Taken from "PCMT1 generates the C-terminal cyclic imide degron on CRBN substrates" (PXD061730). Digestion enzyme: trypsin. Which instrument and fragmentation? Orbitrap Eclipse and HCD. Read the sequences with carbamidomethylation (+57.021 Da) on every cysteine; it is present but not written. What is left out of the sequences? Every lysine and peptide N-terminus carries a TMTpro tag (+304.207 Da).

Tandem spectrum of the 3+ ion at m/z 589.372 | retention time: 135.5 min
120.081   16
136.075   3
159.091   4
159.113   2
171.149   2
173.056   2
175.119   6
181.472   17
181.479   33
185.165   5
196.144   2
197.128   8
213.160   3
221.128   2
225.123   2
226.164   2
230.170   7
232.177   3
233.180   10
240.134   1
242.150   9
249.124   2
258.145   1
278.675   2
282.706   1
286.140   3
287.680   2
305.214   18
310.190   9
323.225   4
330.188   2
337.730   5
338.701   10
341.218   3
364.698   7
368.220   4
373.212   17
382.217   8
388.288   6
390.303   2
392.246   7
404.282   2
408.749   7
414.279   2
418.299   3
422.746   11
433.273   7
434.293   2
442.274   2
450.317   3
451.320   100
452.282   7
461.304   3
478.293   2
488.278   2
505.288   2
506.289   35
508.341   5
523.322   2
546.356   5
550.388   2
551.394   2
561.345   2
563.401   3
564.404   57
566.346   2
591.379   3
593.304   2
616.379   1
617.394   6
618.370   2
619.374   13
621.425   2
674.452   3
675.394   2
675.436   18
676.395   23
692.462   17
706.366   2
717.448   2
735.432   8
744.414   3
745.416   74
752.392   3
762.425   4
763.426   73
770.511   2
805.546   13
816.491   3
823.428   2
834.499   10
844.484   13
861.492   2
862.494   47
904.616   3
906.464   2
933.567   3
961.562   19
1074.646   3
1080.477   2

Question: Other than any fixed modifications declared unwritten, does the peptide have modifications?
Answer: No, there is none to report.

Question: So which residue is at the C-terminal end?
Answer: Lysine [K].

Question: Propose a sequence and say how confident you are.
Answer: SNLGSVVLQLK, near certain, 99%

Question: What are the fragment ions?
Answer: 185.165 [internal VL-CO] | 213.160 [internal VL] | 226.164 [y1²⁺] | 240.134 [internal LGS-H2O] | 242.150 [internal LQ] | 258.145 [internal LGS] | 282.706 [y2²⁺] | 305.214 [intact tag] | 341.218 [internal VLQ] | 392.246 [b1] | 434.293 [y1-NH3] | 451.320 [y1] | 478.293 [a2] | 488.278 [b2-H2O] | 506.289 [b2] | 564.404 [y2] | 591.379 [a3] | 619.374 [b3] | 674.452 [y3-H2O] | 675.436 [y3-NH3] | 676.395 [b4] | 692.462 [y3] | 735.432 [a5] | 745.416 [b5-H2O] | 763.426 [b5] | 805.546 [y4] | 834.499 [a6] | 844.484 [b6-H2O] | 862.494 [b6] | 904.616 [y5] | 933.567 [a7] | 961.562 [b7] | 1074.646 [b8]

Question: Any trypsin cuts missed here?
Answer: None were missed.

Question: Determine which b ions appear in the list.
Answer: b1, b2, b3, b4, b5, b6, b7 and b8.

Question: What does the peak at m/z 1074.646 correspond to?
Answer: That peak, m/z 1074.646, is b8: the first 8 residues (SNLGSVVL), charge 1+.